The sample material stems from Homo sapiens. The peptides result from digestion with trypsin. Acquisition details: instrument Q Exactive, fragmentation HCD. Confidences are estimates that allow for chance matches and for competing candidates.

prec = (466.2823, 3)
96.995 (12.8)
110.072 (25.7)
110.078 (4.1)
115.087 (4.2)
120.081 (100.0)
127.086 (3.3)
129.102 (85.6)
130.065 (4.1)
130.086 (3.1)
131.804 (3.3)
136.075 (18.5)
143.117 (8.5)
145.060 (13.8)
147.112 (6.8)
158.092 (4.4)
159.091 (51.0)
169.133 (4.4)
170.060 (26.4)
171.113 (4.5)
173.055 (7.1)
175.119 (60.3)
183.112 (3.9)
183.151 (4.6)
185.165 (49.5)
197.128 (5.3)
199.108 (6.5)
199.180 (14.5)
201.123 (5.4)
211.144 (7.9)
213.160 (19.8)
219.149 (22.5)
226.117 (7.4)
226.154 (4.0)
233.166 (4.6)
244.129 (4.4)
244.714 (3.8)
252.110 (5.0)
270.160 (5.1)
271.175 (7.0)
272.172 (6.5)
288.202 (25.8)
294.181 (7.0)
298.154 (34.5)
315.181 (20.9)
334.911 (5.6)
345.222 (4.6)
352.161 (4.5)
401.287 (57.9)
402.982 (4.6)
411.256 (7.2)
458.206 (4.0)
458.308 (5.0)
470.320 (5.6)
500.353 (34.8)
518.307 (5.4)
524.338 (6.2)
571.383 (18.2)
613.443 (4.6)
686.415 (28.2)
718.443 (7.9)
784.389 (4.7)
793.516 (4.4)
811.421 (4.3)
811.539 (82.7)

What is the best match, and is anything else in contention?
DGVWKPTLVILR
Estimated confidence: 0.99
Lower-ranked matches: none close

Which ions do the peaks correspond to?
y7+ = 811.54, y1+ = 175.12, y3+ = 401.29, W immonium = 159.09, y4+ = 500.35, y2+ = 288.20, a2+ = 145.06, internal PTLV = 411.26, b2+ = 173.06, y2-NH3+ = 271.18, y8++ = 470.32, y5+ = 613.44, a3+ = 244.13, y1-NH3+ = 158.09, b4+ = 458.21

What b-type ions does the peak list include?
b2 and b4.

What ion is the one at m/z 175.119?
Peak at m/z 175.119, assigned y1+: the last residue (R), charge 1+.

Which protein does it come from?
Actin-related protein 2/3 complex subunit 1A (ARPC1A, Q92747), residues 83 to 94.

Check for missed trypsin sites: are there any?
Zero missed sites.